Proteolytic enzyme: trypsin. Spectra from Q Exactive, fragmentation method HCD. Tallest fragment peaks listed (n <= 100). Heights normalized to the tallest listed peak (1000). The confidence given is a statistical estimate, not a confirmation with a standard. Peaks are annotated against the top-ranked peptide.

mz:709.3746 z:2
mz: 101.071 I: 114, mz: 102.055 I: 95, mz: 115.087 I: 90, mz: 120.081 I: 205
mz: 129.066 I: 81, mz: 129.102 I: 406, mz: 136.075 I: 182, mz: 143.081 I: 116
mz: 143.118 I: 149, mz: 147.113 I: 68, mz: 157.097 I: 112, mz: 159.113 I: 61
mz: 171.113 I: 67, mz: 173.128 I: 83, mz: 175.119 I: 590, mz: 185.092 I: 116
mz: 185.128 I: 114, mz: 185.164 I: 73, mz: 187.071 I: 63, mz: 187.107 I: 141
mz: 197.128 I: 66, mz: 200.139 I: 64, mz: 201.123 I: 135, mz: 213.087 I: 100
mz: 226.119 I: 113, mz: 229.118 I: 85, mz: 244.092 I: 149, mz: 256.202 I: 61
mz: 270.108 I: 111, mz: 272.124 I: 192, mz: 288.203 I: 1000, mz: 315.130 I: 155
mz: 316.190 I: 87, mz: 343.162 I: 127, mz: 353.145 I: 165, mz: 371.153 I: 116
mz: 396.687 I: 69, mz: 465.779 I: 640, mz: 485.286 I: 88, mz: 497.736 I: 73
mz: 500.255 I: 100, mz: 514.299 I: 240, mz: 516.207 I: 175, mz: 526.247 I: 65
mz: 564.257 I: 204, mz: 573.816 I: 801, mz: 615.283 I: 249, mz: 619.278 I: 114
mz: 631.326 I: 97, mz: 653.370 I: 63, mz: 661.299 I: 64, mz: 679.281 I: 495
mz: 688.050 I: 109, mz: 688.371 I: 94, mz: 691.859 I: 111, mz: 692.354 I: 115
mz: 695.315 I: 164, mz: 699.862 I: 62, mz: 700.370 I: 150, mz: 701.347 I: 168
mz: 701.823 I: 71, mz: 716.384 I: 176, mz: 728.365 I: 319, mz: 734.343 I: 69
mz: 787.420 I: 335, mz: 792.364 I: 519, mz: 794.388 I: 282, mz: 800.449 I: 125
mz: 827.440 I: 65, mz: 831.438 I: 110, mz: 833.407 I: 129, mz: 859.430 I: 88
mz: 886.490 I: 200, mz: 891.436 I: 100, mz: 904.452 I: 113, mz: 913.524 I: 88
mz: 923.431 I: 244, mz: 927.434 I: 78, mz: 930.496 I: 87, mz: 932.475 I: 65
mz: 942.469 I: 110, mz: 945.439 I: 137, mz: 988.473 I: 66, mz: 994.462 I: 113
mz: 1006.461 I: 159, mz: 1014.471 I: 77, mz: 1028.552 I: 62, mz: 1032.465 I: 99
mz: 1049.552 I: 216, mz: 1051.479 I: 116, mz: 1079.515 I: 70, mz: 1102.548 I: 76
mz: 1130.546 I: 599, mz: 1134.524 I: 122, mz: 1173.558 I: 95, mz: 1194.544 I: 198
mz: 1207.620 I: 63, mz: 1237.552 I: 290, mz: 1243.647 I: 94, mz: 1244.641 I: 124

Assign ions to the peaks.
y1 at 175.119 | y2 at 288.203 | y4 at 514.299 | y7^2 at 465.779 | y9^2 at 573.816 | y10^2 at 631.326 | b2 at 157.097 | b3 at 272.124 | b8 at 904.452 | b10 at 1130.546 | y5-NH3 at 653.370 | y7-NH3 at 913.524 | y8-NH3 at 1028.552 | a2 at 129.102 | a10 at 1102.548 | prec-H2O^2 at 700.370 | immonium E at 102.055 | immonium F at 120.081

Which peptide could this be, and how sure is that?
{"GVDTDLFRPELR": 0.98}
Looks chimeric with: YRDM[Oxidation]LVEAGADVLDNQM[Oxidation]R, charge 3, m/z 710.00; its peaks: y4 at 564.257 | y5 at 679.281 | b5 at 695.315 | y6 at 792.364 | b6 at 794.388 | y7 at 891.436 | b7 at 923.431 | b8 at 994.462 | y8 at 1006.461 | y10 at 1134.524 | b11 at 1237.552